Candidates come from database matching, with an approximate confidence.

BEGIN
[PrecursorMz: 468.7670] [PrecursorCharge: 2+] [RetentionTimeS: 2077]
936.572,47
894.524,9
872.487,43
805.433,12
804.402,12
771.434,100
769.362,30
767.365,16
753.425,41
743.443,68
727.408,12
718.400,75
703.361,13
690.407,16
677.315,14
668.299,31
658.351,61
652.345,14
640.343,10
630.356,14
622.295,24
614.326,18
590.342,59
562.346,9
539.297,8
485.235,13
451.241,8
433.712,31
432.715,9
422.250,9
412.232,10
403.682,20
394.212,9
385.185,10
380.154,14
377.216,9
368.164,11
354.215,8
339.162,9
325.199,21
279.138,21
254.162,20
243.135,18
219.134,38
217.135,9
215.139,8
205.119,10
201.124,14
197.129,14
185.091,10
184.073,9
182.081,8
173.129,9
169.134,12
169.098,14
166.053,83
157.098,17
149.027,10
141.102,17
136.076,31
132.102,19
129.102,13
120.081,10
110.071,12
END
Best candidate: RPAPPAQSL
Probability correct: 99%
Other contenders: n/a
Modifications: none
Theoretical neutral mass: 935.5189 Da
Precursor mass error: +0.6 ppm
Intensity explained: 22%
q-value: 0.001
Source protein: Epsin-2 (EPN2, O95208)
Order not fixed by the main ion series: R1-P2, P5-A6
Assignments:
132.102,y1
219.134,y2
254.162,b2
325.199,b3
422.250,b4
590.342,b6
718.400,b7
805.433,b8
201.124,y2-H2O
394.212,b8-H2O++
562.346,a6
690.407,a7

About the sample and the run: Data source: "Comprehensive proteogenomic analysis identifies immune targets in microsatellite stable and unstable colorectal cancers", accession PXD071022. Biological source: Homo sapiens. The peptides went into the measurement without being digested by a protease. The experiment used Orbitrap Ascend as its mass spectrometer.